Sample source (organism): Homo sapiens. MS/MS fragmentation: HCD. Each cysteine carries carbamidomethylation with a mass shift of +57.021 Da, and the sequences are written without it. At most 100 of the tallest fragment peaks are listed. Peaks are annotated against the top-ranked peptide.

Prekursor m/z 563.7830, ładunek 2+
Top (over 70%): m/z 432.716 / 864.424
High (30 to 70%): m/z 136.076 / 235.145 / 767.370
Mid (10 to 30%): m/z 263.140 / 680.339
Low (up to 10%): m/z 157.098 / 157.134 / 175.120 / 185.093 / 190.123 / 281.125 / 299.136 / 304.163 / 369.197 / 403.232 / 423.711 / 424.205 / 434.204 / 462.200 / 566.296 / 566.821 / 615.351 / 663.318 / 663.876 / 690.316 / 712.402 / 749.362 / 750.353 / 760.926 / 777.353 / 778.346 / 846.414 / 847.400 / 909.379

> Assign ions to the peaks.
175.120 -> y(1) +R; 304.163 -> y(2) +E; 403.232 -> y(3) +V; 566.296 -> y(4) +Y; 680.339 -> y(5) +N; 767.370 -> y(6) +S; 864.424 -> y(7) +P; 432.716 -> y(7)^2+; 263.140 -> b(2) +YV; 663.318 -> y(5)-NH3; 749.362 -> y(6)-H2O; 846.414 -> y(7)-H2O; 847.400 -> y(7)-NH3; 423.711 -> y(7)-H2O^2+; 424.205 -> y(7)-NH3^2+; 235.145 -> a(2); 157.098 -> int(PS-CO); 185.093 -> int(PS); 281.125 -> int(PSN-H2O); 299.136 -> int(PSN); 462.200 -> int(PSNY); 690.316 -> int(PSNYVE); 136.076 -> immonium Y

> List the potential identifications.
YVPSNYVER (99%)

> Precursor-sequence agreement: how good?
With a calculated m/z of 563.7800, the error comes to +5.3 ppm.

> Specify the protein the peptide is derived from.
Cytoplasmic protein NCK2 (NCK2, O43639), residues 50 to 58.

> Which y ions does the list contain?
y1, y2, y3, y4, y5, y6 and y7.

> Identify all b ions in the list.
b2.